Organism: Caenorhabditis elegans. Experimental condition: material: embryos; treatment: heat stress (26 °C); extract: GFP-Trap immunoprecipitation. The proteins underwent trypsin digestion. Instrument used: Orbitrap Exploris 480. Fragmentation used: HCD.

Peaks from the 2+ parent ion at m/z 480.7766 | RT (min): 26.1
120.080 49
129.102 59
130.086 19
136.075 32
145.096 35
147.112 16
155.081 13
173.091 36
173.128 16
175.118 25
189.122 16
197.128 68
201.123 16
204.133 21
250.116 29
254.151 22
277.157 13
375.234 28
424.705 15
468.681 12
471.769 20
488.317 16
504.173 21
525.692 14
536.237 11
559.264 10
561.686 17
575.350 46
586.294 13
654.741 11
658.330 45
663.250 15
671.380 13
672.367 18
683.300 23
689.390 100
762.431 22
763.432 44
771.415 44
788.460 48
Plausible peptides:
1) ATVNSIISR	low, 50%
2) ATVNSLISR	low, 50%
Assignments under the best match: a2 145.10 | b2-H2O 155.08 | b2 173.09 | y1 175.12 | b3-H2O 254.15 | y3 375.23 | p-H2O++ 471.77 | y4 488.32 | y5 575.35 | y6-H2O 671.38 | y6-NH3 672.37 | y6 689.39 | y7 788.46